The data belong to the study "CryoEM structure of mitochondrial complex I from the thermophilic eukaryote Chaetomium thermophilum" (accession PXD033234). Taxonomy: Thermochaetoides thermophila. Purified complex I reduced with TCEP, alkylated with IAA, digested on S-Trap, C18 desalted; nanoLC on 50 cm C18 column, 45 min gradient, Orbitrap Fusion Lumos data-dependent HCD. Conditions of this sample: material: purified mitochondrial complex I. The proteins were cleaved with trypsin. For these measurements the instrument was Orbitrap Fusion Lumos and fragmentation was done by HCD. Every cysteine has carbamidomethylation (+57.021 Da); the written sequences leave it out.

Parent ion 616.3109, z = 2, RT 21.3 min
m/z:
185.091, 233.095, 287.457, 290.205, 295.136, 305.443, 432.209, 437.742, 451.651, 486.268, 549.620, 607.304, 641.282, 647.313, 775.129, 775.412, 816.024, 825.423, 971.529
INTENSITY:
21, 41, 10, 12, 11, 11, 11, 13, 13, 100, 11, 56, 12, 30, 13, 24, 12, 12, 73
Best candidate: EMPVKHAYEK [very likely, 90%]
Monoisotopic mass: 1230.6067 Da
Explained intensity: 69%
Bonds covered: 4 of 9
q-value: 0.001
Organism: Chaetomium thermophilum
Residues the ladder does not order: E1-M2, H6-K10
Assignments: 233.095 a2, 437.742 y7++, 486.268 y8++, 607.304 precursor-H2O++, 647.313 y5, 775.412 y6, 971.529 y8